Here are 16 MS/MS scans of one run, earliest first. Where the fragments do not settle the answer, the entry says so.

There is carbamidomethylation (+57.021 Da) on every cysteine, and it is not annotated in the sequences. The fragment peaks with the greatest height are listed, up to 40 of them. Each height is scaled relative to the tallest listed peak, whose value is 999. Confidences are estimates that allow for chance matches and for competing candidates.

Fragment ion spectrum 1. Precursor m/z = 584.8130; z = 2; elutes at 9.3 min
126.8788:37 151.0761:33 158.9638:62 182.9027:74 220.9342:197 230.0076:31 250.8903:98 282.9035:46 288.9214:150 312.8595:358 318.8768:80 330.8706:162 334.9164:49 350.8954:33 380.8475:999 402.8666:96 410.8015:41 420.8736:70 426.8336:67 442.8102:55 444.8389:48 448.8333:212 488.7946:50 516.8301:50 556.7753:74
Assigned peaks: none made
Candidates, best first: not identified

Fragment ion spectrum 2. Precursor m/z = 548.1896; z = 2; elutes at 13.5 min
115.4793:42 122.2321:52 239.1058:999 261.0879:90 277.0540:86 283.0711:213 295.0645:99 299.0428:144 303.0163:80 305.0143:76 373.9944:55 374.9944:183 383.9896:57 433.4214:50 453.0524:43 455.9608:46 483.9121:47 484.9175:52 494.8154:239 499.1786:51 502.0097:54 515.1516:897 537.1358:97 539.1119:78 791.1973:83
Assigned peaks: none made
Candidates, best first: no reliable match

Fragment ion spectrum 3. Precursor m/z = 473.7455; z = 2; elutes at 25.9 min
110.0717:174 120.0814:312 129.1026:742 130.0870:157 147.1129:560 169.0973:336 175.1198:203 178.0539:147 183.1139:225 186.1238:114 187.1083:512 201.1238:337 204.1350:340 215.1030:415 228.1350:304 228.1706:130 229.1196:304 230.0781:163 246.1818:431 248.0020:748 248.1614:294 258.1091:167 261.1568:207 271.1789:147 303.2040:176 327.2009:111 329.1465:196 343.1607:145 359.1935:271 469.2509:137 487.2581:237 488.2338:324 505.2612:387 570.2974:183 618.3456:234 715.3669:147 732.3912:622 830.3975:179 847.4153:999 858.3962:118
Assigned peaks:
ion	m/z
y1-H2O	129.1026
y1-NH3	130.0870
y1	147.1129
a2	187.1083
b2	215.1030
internal NI	228.1350
internal DN	230.0781
y2	248.1614
internal QE	258.1091
b3	329.1465
internal DNI	343.1607
y3-H2O	359.1935
y4-H2O	487.2581
y4-NH3	488.2338
y4	505.2612
y5	618.3456
y6-NH3	715.3669
y6	732.3912
y7-NH3	830.3975
y7	847.4153
Candidates, best first:
1. VDNIQETK (confidence 99%)
Mods: none
Precursor mass error: -0.3 ppm
Backbone bonds with an ion: 6 of 7
Stretches of unproven order: Q5-E6

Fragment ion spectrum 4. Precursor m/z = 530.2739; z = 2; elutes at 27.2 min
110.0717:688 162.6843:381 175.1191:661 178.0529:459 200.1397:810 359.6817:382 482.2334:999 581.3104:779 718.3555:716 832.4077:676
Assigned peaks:
ion	m/z
immonium H	110.0717
y1	175.1191
a2	200.1397
y6++	359.6817
y4	482.2334
y5	581.3104
y6	718.3555
y7	832.4077
Candidates, best first:
1. NLNHVSYGR (confidence 80%)

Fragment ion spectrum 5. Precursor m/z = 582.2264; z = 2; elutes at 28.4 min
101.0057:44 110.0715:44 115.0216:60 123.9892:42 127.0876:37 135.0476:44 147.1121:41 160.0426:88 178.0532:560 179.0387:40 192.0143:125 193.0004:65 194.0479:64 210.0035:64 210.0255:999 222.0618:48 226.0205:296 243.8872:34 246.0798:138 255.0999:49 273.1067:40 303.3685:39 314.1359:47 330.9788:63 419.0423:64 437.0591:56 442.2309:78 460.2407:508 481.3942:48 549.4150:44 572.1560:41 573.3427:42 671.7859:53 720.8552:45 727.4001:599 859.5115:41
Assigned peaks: none made
Candidates, best first: not identified

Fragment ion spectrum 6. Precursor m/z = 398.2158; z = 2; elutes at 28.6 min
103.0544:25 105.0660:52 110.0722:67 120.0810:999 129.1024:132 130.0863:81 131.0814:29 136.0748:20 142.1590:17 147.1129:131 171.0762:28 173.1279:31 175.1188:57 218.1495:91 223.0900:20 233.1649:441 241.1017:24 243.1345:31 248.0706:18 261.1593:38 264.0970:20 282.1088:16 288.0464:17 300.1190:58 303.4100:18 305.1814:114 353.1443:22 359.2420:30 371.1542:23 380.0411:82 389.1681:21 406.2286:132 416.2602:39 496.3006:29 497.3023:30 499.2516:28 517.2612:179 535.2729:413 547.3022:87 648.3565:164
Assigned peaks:
ion	m/z
immonium F	120.0810
y1-H2O	129.1024
y1-NH3	130.0863
y1	147.1129
y2	218.1495
a2	233.1649
internal LE	243.1345
b2	261.1593
y3	305.1814
internal ETSA	389.1681
y4	406.2286
y5-H2O	517.2612
y5	535.2729
y6	648.3565
Candidates, best first:
1. FLETSAK (confidence 85%)
2. FIETSAK (confidence 10%)
Leucine and isoleucine cannot be told apart here.
Mods: none
Precursor mass error: -0.5 ppm
Backbone bonds with an ion: 6 of 6
Stretches of unproven order: none

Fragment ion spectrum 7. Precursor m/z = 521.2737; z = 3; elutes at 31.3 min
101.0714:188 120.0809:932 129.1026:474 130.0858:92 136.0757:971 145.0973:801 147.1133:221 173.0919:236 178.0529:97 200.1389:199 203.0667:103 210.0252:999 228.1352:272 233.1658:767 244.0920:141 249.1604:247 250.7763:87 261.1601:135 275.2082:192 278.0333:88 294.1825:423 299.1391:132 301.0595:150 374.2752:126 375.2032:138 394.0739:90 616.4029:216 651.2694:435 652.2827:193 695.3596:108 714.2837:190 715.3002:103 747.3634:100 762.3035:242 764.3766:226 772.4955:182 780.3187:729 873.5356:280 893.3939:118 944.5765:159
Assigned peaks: none made
Candidates, best first: no peptide assigned

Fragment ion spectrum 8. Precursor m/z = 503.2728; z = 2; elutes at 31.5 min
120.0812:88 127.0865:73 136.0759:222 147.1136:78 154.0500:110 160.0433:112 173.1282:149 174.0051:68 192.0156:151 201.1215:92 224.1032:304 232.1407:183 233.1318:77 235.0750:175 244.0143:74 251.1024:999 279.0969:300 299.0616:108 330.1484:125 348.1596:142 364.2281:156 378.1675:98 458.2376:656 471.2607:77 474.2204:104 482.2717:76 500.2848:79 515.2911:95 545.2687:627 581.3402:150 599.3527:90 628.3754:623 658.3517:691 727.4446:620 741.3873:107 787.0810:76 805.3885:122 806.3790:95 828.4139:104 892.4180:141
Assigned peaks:
ion	m/z
immonium Y	136.0759
y1	147.1136
a2	251.1024
b2	279.0969
y6++	364.2281
b3	378.1675
internal IRPD	482.2717
y4	515.2911
y5	628.3754
y6	727.4446
Candidates, best first:
1. DYVIRPDK (confidence 50%)
Another precursor seems to contribute: LSM(ox)LSPEGR, charge 2, m/z 503.26; its peaks: b2 201.1215, y2 232.1407, b3 348.1596, y4 458.2376, y5 545.2687, y6 658.3517, y7 805.3885, y8 892.4180

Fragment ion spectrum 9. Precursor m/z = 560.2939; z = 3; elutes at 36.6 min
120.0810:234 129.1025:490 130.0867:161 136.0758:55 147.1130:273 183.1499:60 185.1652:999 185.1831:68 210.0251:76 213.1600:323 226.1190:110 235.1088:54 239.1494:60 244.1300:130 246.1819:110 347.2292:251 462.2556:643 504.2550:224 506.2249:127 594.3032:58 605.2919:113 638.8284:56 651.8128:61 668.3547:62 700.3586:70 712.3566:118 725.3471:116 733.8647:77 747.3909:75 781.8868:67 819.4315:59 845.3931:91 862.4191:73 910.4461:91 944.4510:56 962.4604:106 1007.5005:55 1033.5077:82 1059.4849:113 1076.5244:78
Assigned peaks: none made
Candidates, best first: unassigned

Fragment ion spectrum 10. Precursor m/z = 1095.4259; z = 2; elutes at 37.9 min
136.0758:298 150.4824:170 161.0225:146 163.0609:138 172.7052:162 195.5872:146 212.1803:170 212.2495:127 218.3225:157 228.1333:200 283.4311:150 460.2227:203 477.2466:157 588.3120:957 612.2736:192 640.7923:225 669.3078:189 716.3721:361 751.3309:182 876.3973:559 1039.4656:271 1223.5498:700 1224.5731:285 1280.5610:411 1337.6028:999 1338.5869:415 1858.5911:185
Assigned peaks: none made
Candidates, best first: no confident match

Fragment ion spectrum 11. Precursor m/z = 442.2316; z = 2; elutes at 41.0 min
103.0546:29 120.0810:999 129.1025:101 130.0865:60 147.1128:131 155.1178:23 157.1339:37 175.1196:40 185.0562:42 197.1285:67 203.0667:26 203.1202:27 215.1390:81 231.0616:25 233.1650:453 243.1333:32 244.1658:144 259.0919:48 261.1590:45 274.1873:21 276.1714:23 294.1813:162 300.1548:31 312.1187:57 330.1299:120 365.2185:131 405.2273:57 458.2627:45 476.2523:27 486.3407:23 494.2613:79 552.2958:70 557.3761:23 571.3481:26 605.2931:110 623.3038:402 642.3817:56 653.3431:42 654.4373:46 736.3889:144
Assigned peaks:
ion	m/z
immonium F	120.0810
y1-H2O	129.1025
y1-NH3	130.0865
y1	147.1128
internal IE-CO	215.1390
a2	233.1650
internal IE	243.1333
internal EE	259.0919
b2	261.1590
y2-H2O	276.1714
y2	294.1813
internal EEA-H2O	312.1187
internal EEA	330.1299
y3	365.2185
y4-H2O	476.2523
y4	494.2613
y5-H2O	605.2931
y5	623.3038
y6	736.3889
Candidates, best first:
1. FIEEAFK (confidence 98%)
Mods: none
Precursor mass error: -0.1 ppm
Backbone bonds with an ion: 6 of 6
Stretches of unproven order: none

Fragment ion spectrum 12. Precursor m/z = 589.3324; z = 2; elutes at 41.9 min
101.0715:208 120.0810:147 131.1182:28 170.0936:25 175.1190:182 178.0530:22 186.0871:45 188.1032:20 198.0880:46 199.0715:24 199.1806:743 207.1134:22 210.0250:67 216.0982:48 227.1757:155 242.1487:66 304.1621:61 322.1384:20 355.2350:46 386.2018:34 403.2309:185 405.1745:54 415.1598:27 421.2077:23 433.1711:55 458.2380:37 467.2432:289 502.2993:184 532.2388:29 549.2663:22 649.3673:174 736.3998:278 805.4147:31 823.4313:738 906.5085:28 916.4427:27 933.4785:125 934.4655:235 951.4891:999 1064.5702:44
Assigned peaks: none made
Candidates, best first: no confident match

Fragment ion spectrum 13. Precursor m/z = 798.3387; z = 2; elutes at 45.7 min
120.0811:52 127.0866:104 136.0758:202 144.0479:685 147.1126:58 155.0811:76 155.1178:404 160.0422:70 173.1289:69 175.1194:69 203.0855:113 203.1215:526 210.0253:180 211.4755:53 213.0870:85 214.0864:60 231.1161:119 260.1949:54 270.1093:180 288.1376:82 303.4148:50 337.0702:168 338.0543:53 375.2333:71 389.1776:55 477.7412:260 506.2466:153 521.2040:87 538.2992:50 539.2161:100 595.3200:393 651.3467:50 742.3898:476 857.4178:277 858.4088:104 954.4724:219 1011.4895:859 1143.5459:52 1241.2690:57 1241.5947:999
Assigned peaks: none made
Candidates, best first: not identified

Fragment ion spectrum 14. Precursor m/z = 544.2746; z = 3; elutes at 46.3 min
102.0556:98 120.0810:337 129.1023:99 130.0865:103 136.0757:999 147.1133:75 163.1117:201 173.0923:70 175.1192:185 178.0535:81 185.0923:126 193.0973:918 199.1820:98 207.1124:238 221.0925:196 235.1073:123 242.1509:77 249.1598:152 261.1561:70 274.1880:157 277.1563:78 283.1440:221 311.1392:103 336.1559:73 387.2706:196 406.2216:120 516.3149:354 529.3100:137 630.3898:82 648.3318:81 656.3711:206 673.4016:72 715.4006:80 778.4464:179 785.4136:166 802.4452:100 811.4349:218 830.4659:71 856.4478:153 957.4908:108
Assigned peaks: none made
Candidates, best first: unknown

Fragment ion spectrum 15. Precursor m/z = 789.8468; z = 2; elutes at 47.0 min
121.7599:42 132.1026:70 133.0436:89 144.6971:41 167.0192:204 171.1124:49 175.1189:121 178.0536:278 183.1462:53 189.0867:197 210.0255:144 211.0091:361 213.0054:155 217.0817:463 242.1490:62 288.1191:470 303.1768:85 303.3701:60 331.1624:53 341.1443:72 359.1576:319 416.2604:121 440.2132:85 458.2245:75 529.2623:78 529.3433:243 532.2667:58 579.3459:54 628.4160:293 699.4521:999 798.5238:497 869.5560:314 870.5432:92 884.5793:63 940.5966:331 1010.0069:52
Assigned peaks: none made
Candidates, best first: none found

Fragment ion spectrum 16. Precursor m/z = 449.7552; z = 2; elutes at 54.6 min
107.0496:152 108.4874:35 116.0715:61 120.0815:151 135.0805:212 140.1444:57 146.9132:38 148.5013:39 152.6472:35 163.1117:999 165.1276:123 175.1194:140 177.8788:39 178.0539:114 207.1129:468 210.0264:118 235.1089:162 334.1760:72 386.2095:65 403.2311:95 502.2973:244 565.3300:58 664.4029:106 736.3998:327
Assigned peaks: none made
Candidates, best first: unknown

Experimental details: The proteins were cleaved with trypsin. Instrument: Q Exactive (fragmentation by HCD).